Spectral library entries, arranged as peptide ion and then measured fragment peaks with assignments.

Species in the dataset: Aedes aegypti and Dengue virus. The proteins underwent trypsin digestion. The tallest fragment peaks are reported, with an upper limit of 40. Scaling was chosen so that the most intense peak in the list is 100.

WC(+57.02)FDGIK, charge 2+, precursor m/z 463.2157
72.081 3
84.081 16 imm(K-NH3)
86.097 21 imm(L/I)
120.081 7 imm(F)
129.102 18 y1-H2O
130.065 22
130.086 20 y1-NH3
132.081 25
133.043 8 imm(C(cam))
143.118 4
147.113 32 y1
156.080 3
159.091 100 imm(W)
160.075 2
170.060 83
187.086 6
197.128 3
204.114 6
239.081 4
247.090 3
260.197 4 y2
280.111 6 int(C(+57.02)F-CO)
302.095 9
308.105 6 int(C(+57.02)F)
317.218 29 y3
319.120 4 a2
320.124 10 int(FDG)
330.090 4
347.117 4 b2
405.212 5
423.133 6 int(C(+57.02)FD)
432.244 14 y4
480.154 11 int(C(+57.02)FDG)
565.243 8
579.313 20 y5
592.186 3
649.208 3
722.317 5 y6-NH3
739.343 34 y6
762.314 3
Confidence: very strong

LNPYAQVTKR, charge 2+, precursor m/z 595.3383
84.045 8 imm(Q-NH3)
84.081 42 imm(K-NH3)
86.097 80 imm(L/I)
101.071 8 imm(Q)
110.071 34
113.071 30
120.081 9
124.039 18
129.102 52
130.086 9
136.075 15 imm(Y)
147.112 15
155.081 12
161.074 12
175.119 39 y1
183.112 28
188.037 9
200.138 10 a2
204.134 12
211.107 25 b2-NH3
228.134 34 b2
233.128 56 int(PY-CO)
235.120 7
261.123 26 int(PY)
305.181 11
332.159 15 int(PYA)
404.262 13 y3
433.247 7 y7^2+
460.213 11
481.773 93 y8^2+
503.329 15 y4
538.797 8 y9^2+
614.366 7 y5-NH3
631.386 28 y5
685.398 7 y6-NH3
702.424 89 y6
711.384 8
728.404 12
865.485 42 y7
962.539 100 y8
Confidence: very strong

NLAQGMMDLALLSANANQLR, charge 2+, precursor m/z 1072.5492
175.118 14 y1
200.102 4 int(AQ)
200.139 32 a2
204.087 10
211.108 4 b2-NH3
228.134 55 b2
257.124 10 int(AQG)
282.144 4 b3-NH3
288.201 5 y2
299.170 25 b3
316.196 4
317.128 4 int(QGM)
337.186 4
398.200 4
467.224 6 b5-NH3
484.251 5 b5
522.266 4
530.305 14 y4
545.182 4
546.173 5
563.196 4
598.264 4 b6-NH3
601.341 13 y5
615.291 5 b6
715.384 18 y6
729.305 5 b7-NH3
747.313 5
786.423 35 y7
856.423 4 y8-NH3
873.450 100 y8
986.535 70 y9
1045.475 6 b10
1099.625 51 y10
1170.657 61 y11
1283.744 35 y12
1398.769 35 y13
1529.801 36 y14
1660.836 12 y15
1661.864 6
1717.865 33 y16
Confidence: very strong

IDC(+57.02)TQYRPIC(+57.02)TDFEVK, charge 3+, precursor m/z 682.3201
147.113 100 y1
175.119 31
183.113 41
187.144 85
201.123 66 a2
215.139 33
228.134 20
229.118 54 b2
244.165 60
246.181 97 y2
357.212 19 y3-H2O
452.225 23
522.291 48 y4
565.310 22
566.790 23
617.288 42
632.819 20 y10^2+
648.286 29
694.350 32
714.354 30 y11^2+
719.328 21
745.914 21
778.380 33 y12^2+
822.407 71
824.330 20
828.904 46 y13^2+
906.411 19
908.921 62 y14^2+
935.497 34
966.432 82 y15^2+
1022.524 87
1034.472 33 b8
1108.530 22 y9
1135.523 21
1150.585 45
1182.527 19
1295.552 26
1410.581 35
1411.606 39
1686.684 30
Confidence: very strong

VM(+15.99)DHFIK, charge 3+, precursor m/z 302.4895
70.066 25
72.081 100 imm(V)
74.060 2 y1^2+
84.045 3
84.081 38 imm(K-NH3)
85.065 3
86.097 26 imm(L/I)
89.071 3
99.055 3
104.053 4 imm(M)
110.071 19 imm(H)
112.087 5
120.081 16 imm(F)
129.102 26 y1-H2O
130.086 19 y1-NH3
136.075 4
146.059 3
147.112 23 y1
156.076 3
156.592 4
166.085 4
175.118 20
213.159 4
241.154 3
244.165 6
253.092 4 int(DH)
260.196 3 y2
265.153 3
284.134 6
293.147 3
294.165 3
312.176 16
341.188 4
371.697 3
400.161 2 int(DHF)
407.262 3 y3
411.245 9
483.198 2
507.226 4
547.192 3
Confidence: strong

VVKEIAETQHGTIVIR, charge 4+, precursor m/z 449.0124
129.102 100
171.148 43 a2
175.118 33 y1
199.143 11 b2
201.086 10 int(AE)
215.138 10 int(TI)
228.169 13 int(VK)
230.112 8 int(TQ)
240.133 12 int(KE-H2O)
258.143 7 int(KE)
271.190 14
288.201 19 y2
329.181 6
343.233 11
357.211 9 int(VKE)
371.228 7 int(KEI)
387.270 29 y3
389.238 6 y7-H2O^2+
398.243 25 y7^2+
414.270 8
442.306 11
453.266 7 y8-H2O^2+
453.760 12 y8-NH3^2+
456.282 13 b4
500.351 12 y4
502.246 7
512.794 15 y9^2+
568.314 17
577.318 11 y10^2+
601.400 19 y5
603.830 7 y11-H2O^2+
612.836 18 y11^2+
640.408 7
658.421 90 y6
669.378 10 y12^2+
724.893 8 y13-H2O^2+
733.899 10 y13^2+
795.479 54 y7
923.545 9 y8
1024.597 8
Confidence: very strong